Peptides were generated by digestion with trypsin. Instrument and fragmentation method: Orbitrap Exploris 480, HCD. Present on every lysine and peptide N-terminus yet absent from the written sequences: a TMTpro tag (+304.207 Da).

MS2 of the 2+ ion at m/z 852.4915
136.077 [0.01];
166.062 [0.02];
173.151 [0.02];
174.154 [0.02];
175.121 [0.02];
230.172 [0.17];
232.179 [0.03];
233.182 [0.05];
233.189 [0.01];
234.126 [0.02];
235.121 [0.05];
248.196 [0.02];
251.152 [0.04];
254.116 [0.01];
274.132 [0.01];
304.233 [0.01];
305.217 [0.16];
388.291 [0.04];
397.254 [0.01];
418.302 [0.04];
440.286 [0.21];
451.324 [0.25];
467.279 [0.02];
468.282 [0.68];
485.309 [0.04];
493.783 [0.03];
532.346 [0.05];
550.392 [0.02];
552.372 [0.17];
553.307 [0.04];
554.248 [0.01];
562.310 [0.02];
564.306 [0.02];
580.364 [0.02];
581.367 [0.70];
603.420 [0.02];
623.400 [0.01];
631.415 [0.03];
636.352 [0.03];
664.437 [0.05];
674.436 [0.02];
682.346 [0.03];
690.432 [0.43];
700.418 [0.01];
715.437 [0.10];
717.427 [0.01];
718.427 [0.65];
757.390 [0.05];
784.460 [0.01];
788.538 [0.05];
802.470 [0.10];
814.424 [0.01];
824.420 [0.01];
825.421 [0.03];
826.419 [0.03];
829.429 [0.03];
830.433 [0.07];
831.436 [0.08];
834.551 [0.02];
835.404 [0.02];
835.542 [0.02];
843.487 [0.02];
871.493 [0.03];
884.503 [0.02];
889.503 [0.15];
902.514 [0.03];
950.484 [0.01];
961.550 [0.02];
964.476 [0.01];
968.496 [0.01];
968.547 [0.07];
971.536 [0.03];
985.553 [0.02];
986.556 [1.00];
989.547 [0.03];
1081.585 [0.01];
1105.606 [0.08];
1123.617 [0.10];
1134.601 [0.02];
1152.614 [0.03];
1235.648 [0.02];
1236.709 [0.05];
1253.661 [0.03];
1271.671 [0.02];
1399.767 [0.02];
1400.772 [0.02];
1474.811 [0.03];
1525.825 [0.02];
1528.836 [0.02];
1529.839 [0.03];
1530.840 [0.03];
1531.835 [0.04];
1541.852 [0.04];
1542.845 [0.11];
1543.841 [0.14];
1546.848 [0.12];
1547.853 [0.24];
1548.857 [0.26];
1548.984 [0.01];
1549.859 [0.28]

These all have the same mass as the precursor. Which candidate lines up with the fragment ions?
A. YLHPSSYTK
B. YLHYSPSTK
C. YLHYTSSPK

A, which is YLHPSSYTK.

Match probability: 0.99
Peak annotations: y1 +K at 451.324, y2 +T at 552.372, y3 +Y at 715.437, y4 +S at 802.470, y5 +S at 889.503, y6 +P at 986.556, y6^2+ at 493.783, y7 +H at 1123.617, y7^2+ at 562.310, y8 +L at 1236.709, b1 +Y at 468.282, b2 +L at 581.367, b3 +H at 718.427, b5 +PS at 902.514, b6 +S at 989.547, b7 +Y at 1152.614, b8 +T at 1253.661, y4-H2O at 784.460, y5-H2O at 871.493, y6-H2O at 968.547, y7-H2O at 1105.606, y7-H2O^2+ at 553.307, b3-H2O at 700.418, b5-H2O at 884.503, b6-H2O at 971.536, b7-H2O at 1134.601, b8-H2O at 1235.648, a1 at 440.286, a3 at 690.432, a6 at 961.550, precursor-H2O^2+ at 843.487, HP internal at 235.121, LH internal at 251.152, immonium Y at 136.077, tag ion at 305.217